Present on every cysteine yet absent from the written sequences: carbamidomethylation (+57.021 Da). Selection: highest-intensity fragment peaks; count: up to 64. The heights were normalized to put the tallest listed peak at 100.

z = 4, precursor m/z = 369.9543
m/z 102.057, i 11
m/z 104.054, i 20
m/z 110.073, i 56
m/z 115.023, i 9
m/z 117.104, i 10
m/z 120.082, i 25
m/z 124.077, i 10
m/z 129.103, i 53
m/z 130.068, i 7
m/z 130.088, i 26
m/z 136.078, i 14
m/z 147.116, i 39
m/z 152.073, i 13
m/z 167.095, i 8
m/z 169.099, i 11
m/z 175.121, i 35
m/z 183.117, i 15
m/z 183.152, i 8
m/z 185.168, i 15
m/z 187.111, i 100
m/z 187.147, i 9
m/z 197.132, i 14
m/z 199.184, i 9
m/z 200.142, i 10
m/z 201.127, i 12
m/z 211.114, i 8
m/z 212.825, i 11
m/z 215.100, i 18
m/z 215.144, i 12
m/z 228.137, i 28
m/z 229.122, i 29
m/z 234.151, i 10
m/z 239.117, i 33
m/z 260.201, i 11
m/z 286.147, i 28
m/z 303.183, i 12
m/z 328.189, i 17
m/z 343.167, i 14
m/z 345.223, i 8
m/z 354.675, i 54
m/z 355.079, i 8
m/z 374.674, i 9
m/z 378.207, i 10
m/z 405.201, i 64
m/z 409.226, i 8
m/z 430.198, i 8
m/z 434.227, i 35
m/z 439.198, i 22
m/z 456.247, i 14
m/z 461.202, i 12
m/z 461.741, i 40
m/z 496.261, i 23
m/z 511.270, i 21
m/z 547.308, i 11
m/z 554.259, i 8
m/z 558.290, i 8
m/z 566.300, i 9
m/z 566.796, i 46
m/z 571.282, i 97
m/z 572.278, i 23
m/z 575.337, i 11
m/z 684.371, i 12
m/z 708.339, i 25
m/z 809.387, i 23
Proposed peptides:
1. IDVQVITHHMQR 99%
PTMs: none
Elemental formula: C63H105N21O18S
Theoretical neutral mass: 1475.7667 Da
Precursor mass error: +14.4 ppm
Intensity explained: 53%
Backbone bonds with an ion: 10 of 11
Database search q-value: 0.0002
Protein match: Actin-related protein 3 (ACTR3, P61158)
Taxon: Homo sapiens
Precursor neutral mass: 1475.788 Da
Specificity: one end was not made by the enzyme
Annotation: 104.054 imm. M, 110.073 imm. H, 175.121 y1, 200.142 internal VQ-CO, 201.127 a2, 211.114 b2-H2O, 228.137 internal VQ, 229.122 b2, 239.117 internal TH, 286.147 y4 2+, 303.183 y2, 328.189 b3, 343.167 internal DVQ, 354.675 y5 2+, 405.201 y6 2+, 434.227 y3, 456.247 b4, 461.741 y7 2+, 511.270 y8 2+, 554.259 y4-NH3, 566.300 y9-H2O 2+, 566.796 y9-NH3 2+, 571.282 y4, 708.339 y5, 809.387 y6

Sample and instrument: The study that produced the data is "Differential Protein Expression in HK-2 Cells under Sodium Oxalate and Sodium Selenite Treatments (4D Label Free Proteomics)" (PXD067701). Organism(s): Homo sapiens. Sample conditions: strain: HK-2; material: cells; treatment: sodium oxalate. Cleaved with trypsin. The fragmentation method was HCD, and the measurements were made on Q Exactive.